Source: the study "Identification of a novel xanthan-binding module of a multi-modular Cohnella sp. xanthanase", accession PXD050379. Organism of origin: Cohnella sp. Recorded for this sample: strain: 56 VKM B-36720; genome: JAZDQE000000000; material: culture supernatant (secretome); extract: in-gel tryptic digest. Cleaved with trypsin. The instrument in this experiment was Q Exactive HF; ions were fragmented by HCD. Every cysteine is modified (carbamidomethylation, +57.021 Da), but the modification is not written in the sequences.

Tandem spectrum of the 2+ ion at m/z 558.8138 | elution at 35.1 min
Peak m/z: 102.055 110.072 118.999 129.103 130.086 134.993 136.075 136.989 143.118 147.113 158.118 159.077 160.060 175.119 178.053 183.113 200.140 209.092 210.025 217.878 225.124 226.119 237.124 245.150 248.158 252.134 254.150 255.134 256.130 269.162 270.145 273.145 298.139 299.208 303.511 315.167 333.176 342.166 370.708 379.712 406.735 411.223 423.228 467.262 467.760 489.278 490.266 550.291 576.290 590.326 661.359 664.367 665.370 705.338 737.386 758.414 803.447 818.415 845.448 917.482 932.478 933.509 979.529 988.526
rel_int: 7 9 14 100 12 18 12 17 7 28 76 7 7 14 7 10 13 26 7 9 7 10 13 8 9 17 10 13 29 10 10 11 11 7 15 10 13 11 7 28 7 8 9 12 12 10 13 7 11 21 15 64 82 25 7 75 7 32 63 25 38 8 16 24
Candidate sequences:
- KAVLELCQR (prob. 0.90)
Molecular formula: C47H85N15O14S
Calculated mass: 1115.6121 Da
Precursor error: +0.8 ppm
Explained intensity: 14%
Bond coverage: 6 of 8
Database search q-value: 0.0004
Assigned peaks:
y1: 175.119
y4: 576.290
y5: 705.338
y6: 818.415
y7: 917.482
y8: 988.526
b2: 200.140
b3: 299.208
b2-NH3: 183.113
parent-NH3²⁺: 550.291
E immonium: 102.055